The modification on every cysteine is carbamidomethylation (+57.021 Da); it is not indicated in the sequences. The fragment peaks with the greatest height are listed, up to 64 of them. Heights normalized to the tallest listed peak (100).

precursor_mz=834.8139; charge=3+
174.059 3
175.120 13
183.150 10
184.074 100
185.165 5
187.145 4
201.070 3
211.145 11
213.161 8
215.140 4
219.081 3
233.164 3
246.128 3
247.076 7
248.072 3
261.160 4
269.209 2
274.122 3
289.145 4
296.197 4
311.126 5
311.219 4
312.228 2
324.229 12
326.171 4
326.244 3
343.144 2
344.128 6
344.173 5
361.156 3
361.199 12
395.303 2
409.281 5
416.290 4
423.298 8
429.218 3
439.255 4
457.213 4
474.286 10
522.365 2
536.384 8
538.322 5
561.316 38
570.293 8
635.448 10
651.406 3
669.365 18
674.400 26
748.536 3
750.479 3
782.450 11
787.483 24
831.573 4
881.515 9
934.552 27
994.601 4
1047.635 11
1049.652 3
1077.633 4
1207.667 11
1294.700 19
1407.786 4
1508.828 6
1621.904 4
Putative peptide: MDPILVLVLTLSCLFLLSLWR
Chance of being right: 99%
Modified residues: only the fixed ones
Formula: C119H196N26O28S2
Calculated mass: 2501.4154 Da
Mass error: +1.8 ppm
Explained intensity: 72%
Observed mass: 2501.420 Da
Stretches of unproven order: M1-D2
Fragment assignments: 175.120 -> y1 | 183.150 -> int. PI-CO | 185.165 -> int. LV-CO | 187.145 -> int. LT-CO | 211.145 -> int. PI | 213.161 -> int. LV | 215.140 -> int. LT | 219.081 -> a2 | 233.164 -> int. LF-CO | 246.128 -> int. CL-CO | 247.076 -> b2 | 248.072 -> int. SC | 261.160 -> int. LF | 274.122 -> int. CL | 312.228 -> int. VLV | 324.229 -> int. PIL | 326.171 -> int. DPI | 326.244 -> int. ILV | 343.144 -> int. LSC-H2O | 344.128 -> b3 | 344.173 -> y2-NH3 | 361.156 -> int. LSC | 361.199 -> y2 | 423.298 -> int. PILV | 429.218 -> a4 | 439.255 -> int. DPIL | 457.213 -> b4 | 474.286 -> y3 | 536.384 -> int. PILVL | 561.316 -> y4 | 570.293 -> b5 | 635.448 -> int. PILVLV | 669.365 -> b6 | 674.400 -> y5 | 782.450 -> b7 | 787.483 -> y6 | 881.515 -> b8 | 934.552 -> y7 | 994.601 -> b9 | 1047.635 -> y8 | 1077.633 -> b10-H2O | 1207.667 -> y9 | 1294.700 -> y10 | 1407.786 -> y11 | 1508.828 -> y12 | 1621.904 -> y13

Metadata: Sample conditions: material: liver. enzyme=trypsin. MS/MS fragmentation: HCD.